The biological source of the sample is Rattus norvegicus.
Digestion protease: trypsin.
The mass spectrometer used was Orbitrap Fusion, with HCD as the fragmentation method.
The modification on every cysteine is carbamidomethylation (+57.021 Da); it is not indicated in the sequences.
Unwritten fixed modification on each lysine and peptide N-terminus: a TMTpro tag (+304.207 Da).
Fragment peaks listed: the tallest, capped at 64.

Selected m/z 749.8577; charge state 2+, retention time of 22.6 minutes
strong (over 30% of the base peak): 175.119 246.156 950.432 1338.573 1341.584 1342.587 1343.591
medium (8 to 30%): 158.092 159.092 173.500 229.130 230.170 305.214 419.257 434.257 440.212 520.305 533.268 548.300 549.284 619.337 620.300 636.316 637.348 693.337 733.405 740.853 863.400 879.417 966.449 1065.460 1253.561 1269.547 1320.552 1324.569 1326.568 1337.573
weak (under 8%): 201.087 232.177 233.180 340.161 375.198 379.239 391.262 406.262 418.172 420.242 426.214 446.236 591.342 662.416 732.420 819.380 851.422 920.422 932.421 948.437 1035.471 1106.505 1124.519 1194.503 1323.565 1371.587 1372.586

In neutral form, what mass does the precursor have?
Neutral mass = 2 × (m/z − 1.00728) = 1497.701 Da.

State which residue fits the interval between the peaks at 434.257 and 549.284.
A difference of 115.027 is observed; it matches aspartate (D), residue mass 115.027.

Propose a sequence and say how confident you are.
EDSGWSSAEAR [99%]

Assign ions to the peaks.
{"158.092": "y1-NH3", "159.092": "W immonium", "175.119": "y1", "201.087": "internal AE", "229.130": "y2-NH3", "246.156": "y2", "305.214": "whole tag", "375.198": "y3", "406.262": "a1", "418.172": "internal SGWS", "434.257": "b1", "446.236": "y4", "533.268": "y5", "549.284": "b2", "620.300": "y6", "636.316": "b3", "693.337": "b4", "740.853": "prec-H2O(2+)", "851.422": "a5", "863.400": "y8", "879.417": "b5", "932.421": "y9-H2O", "948.437": "b6-H2O", "950.432": "y9", "966.449": "b6", "1035.471": "b7-H2O", "1065.460": "y10", "1106.505": "b8-H2O", "1124.519": "b8", "1253.561": "b9"}

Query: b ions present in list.
b1, b2, b3, b4, b5, b6, b8 and b9.

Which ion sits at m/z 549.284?
m/z 549.284, ion b2, the first 2 residues (ED), charge 1+.

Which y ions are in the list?
y1, y2, y3, y4, y5, y6, y8, y9 and y10.

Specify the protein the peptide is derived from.
Kinase suppressor of ras 1 (Ksr1, A0A8I6AAT0), residues 179 to 189.